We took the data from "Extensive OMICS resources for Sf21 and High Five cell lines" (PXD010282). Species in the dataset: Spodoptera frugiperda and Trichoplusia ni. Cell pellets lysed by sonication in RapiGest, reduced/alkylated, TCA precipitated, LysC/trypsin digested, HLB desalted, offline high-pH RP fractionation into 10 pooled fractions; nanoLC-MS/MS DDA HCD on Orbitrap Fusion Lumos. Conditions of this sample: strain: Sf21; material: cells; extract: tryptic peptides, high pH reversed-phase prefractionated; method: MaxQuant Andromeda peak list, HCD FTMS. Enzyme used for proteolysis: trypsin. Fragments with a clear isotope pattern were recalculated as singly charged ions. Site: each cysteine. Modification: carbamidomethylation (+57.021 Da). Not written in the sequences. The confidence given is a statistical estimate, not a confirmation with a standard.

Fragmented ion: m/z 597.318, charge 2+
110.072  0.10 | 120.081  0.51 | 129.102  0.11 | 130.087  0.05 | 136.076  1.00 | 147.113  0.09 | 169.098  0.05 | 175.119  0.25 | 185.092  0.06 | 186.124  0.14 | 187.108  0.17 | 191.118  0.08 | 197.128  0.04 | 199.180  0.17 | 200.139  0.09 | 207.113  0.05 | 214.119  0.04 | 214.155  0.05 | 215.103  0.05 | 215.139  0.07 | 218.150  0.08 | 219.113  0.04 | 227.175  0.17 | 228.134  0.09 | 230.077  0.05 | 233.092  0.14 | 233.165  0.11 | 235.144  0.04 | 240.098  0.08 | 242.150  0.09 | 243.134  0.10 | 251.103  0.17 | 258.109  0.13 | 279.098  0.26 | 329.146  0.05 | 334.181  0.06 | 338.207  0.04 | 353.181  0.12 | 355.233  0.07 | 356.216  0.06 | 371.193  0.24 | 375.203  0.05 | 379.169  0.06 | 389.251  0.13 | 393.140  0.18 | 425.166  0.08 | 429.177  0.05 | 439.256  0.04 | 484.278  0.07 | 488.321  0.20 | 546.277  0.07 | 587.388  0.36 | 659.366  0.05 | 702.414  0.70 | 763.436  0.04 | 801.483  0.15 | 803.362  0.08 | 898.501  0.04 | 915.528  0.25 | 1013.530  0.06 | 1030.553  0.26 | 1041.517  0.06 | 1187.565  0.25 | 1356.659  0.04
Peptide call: YDNVDVVTIR (confidence 90%)
Modifications: none
Chemical formula: C52H84N14O18
Intensity explained: 53%
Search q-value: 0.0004
Peptide ends: one end was not made by the enzyme
Order not shown by the fragments: T8-I9
Interpreted peaks:
m/z 136.076: Imm-Y
m/z 702.414: y6
m/z 587.388: y5
m/z 1030.553: y9
m/z 279.098: b2
m/z 175.119: y1
m/z 915.528: y8
m/z 488.321: y4
m/z 393.140: b3
m/z 251.103: a2
m/z 187.108: int. VD-CO
m/z 801.483: y7
m/z 186.124: int. NV-CO
m/z 389.251: y3
m/z 215.139: int. TI
m/z 1013.530: y9-NH3
m/z 329.146: int. DNV
m/z 215.103: int. VD
m/z 230.077: int. DN
m/z 214.119: int. NV
m/z 898.501: y8-NH3
m/z 197.128: int. TI-H2O